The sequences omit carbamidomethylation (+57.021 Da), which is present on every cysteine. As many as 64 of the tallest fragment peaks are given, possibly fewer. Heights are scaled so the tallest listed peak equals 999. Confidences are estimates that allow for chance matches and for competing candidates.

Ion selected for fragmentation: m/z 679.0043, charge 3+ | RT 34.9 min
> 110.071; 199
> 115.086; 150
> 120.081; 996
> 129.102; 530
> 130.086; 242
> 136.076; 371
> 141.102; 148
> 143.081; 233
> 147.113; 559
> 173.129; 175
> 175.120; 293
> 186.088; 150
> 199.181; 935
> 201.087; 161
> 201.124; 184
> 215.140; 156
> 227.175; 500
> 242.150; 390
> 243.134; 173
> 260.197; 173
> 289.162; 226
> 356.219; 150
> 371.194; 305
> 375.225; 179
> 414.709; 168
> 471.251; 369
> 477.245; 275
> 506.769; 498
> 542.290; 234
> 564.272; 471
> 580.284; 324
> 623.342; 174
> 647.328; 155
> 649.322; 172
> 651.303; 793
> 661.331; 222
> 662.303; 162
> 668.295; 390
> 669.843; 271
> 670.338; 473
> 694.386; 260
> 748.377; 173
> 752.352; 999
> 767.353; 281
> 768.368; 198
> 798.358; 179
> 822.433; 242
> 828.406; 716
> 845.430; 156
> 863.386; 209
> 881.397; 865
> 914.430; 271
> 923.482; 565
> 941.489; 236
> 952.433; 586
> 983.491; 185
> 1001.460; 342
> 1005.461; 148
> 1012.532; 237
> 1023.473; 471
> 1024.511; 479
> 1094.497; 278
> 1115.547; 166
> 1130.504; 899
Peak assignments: y1 175.120, y2 289.162, y4 477.245, y5 564.272, y6 651.303, y7 752.352, y8 881.397, y9 952.433, y10 1023.473, y11 1094.497, b2 242.150, b3 371.194, b7 828.406, b8 941.489, b9 1012.532, y8-H2O 863.386, y10-H2O 1005.461, y15-H2O²⁺ 767.353, b8-H2O 923.482
Possible identities: {"IQELSQELAAAETSSSTNR": 0.99}
Modifications: none
Monoisotopic mass: 2033.9865 Da
Mass error: +2.2 ppm
Cleavages seen: 13 of 18
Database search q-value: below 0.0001

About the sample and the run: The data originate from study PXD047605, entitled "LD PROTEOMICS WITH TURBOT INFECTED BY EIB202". Sampled organism(s): Scophthalmus maximus. For digestion, trypsin was used. The peptide ions were fragmented by HCD; the mass spectrometer was Q Exactive HF.